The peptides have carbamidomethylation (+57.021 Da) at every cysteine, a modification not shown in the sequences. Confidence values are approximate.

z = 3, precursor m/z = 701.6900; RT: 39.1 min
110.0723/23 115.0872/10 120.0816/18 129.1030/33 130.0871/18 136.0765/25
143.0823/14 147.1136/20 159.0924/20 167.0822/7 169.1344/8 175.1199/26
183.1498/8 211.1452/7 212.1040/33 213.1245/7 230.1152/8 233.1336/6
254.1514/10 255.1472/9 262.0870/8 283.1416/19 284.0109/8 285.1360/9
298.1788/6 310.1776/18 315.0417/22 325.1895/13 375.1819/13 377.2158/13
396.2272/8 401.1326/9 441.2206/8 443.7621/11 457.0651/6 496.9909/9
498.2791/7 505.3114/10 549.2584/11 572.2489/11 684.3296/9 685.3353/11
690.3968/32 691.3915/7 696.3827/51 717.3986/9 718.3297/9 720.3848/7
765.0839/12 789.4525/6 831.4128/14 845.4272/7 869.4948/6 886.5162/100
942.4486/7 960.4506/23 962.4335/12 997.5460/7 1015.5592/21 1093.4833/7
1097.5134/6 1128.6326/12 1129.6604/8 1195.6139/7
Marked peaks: 175.1199 -> y(1) +R, 377.2158 -> y(3) +TT, 505.3114 -> y(4) +K, 690.3968 -> y(6) +GQ, 886.5162 -> y(8) +PV, 443.7621 -> y(8)²⁺, 1015.5592 -> y(9) +E, 1128.6326 -> y(10) +L, 845.4272 -> y(14)²⁺, 143.0823 -> b(2) +AA, 230.1152 -> b(3) +S, 869.4948 -> y(8)-NH3, 997.5460 -> y(9)-H2O, 212.1040 -> b(3)-H2O, 283.1416 -> b(4)-H2O, 396.2272 -> b(5)-H2O, 115.0872 -> a(2), 254.1514 -> int(PVG), 159.0924 -> immonium W
Suggested sequence: AASALWNNM[+15.9949]LEPVGQKTTR
Confidence: 90%
Mods: oxidation on M9 | Elemental formula: C90H147N27O29S | Monoisotopic mass: 2102.0579 Da | Backbone bonds with an ion: 10 of 18 | Source protein: Phospholipase B1, membrane-associated (PLB1, Q6P1J6) | Organism: Homo sapiens | Precursor neutral mass: 2102.048 Da

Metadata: The biological source of the sample is Homo sapiens. Proteins were proteolysed with trypsin. The fragmentation method was HCD.